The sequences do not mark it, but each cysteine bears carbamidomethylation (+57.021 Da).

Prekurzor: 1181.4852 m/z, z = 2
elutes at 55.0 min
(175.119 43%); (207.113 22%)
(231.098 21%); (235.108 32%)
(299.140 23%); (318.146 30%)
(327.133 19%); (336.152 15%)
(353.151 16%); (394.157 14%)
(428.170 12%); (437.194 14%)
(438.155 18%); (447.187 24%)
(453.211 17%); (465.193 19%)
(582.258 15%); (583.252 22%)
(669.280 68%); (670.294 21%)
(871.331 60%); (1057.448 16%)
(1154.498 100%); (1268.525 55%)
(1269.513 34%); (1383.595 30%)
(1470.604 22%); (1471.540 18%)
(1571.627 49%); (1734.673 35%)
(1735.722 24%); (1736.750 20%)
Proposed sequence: YATEYYTSDNPSVSDSEYDR
Conf.: confident, 99%
Formula: C101H140N24O42
Calculated mass: 2360.9557 Da
Precursor mass error: +0.1 ppm
Bonds covered: 13 of 19
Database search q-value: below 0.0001
Source protein: DNA ligase (ligA, Q04KH2)
Protein positions: 15-34
Species: Streptococcus pneumoniae
Observed mass: 2360.956 Da
What each peak is: 175.12 (y1); 207.11 (a2); 231.10 (TE internal); 235.11 (b2); 299.14 (YY-CO internal); 318.15 (b3-H2O); 327.13 (YY internal); 336.15 (b3); 447.19 (b4-H2O); 453.21 (y3); 465.19 (b4); 582.26 (y4); 669.28 (y5); 871.33 (y7); 1057.45 (y9); 1154.50 (y10); 1268.53 (y11); 1470.60 (y13); 1571.63 (y14)

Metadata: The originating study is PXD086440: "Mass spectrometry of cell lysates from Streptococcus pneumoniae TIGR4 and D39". The study's record names Streptococcus pneumoniae TIGR4 and Streptococcus pneumoniae D39. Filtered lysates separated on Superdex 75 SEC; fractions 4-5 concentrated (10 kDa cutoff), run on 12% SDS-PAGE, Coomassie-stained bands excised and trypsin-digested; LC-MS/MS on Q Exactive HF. The peptides result from digestion with trypsin. Spectrometer: Q Exactive HF.